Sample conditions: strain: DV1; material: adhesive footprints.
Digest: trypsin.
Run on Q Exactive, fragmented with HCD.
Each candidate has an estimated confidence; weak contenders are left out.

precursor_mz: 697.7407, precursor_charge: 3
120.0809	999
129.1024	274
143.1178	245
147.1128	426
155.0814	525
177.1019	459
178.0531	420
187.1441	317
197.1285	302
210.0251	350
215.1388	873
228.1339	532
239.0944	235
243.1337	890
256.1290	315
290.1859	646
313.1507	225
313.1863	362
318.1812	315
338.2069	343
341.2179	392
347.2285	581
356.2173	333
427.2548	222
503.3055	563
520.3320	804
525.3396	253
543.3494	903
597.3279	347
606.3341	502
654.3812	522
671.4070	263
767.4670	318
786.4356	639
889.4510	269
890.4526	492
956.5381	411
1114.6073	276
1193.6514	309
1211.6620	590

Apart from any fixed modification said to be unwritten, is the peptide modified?
No, none to report.

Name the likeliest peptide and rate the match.
ELIVQLALPGTGIDQPVSLK
Estimated probability: 99%

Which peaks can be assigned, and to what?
{"543.3494": "y5+", "243.1337": "b2+", "215.1388": "a2+", "786.4356": "y7+", "1211.6620": "y12+", "347.2285": "y3+", "228.1339": "int VQ", "155.0814": "int PG", "654.3812": "y6-NH3+", "606.3341": "y12++", "147.1128": "y1+", "956.5381": "y9+", "341.2179": "int IVQ", "313.1863": "int QLA", "597.3279": "y12-H2O++", "338.2069": "b3-H2O+", "356.2173": "b3+", "767.4670": "b7+", "256.1290": "int PGT", "1193.6514": "y12-H2O+", "197.1285": "int PV", "1114.6073": "y11+", "129.1024": "y1-H2O+", "671.4070": "y6+", "525.3396": "y5-H2O+", "313.1507": "int PGTG"}